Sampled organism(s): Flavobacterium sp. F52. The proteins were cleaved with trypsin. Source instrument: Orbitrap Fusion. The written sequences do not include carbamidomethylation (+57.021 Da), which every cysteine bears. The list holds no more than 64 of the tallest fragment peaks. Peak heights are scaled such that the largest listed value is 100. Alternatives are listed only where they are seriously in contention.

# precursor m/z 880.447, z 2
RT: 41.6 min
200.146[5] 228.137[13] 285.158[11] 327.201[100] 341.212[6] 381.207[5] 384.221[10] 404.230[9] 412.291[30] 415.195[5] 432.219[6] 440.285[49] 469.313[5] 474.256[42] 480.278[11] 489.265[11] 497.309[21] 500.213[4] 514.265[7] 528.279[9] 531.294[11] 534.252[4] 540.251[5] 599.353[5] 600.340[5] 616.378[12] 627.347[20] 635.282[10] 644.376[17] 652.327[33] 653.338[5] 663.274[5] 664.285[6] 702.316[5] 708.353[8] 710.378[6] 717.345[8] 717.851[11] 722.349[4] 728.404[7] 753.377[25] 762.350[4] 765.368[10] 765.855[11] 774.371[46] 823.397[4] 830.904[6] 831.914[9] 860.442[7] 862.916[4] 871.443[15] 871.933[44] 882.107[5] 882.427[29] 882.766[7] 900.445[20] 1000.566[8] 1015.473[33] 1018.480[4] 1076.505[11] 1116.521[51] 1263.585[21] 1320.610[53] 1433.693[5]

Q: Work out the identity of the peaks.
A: 489.265 -> y4, 652.327 -> y5 +Y, 753.377 -> y6 +T, 900.445 -> y7 +F, 1015.473 -> y8 +D, 1116.521 -> y9 +T, 1263.585 -> y10 +F, 1320.610 -> y11 +G, 1433.693 -> y12 +L, 717.345 -> y12(2+), 774.371 -> y13(2+) +N, 830.904 -> y14(2+) +L, 327.201 -> b3 +VLN, 440.285 -> b4 +L, 497.309 -> b5 +G, 644.376 -> b6 +F, 860.442 -> b8 +TD, 882.427 -> y7-18, 765.368 -> y13-18(2+), 765.855 -> y13-17(2+), 480.278 -> b5-17, 627.347 -> b6-17, 728.404 -> b7-17, 412.291 -> a4, 469.313 -> a5, 616.378 -> a6, 871.443 -> precursor-18(2+), 871.933 -> precursor-17(2+), 285.158 -> internal NLG, 717.851 -> y12(2+) M+1

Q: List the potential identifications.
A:
* VLNLGFTDFTYNEVK (very strong, 99%)

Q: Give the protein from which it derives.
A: Multifunctional fusion protein (secD, A0ABY0LKE6, Flavobacterium anhuiense), residues 58 to 72.

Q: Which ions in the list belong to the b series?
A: b3, b4, b5, b6 and b8.

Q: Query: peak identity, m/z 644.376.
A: For m/z 644.376, the assignment is b6: the first 6 residues (VLNLGF), charge 1+.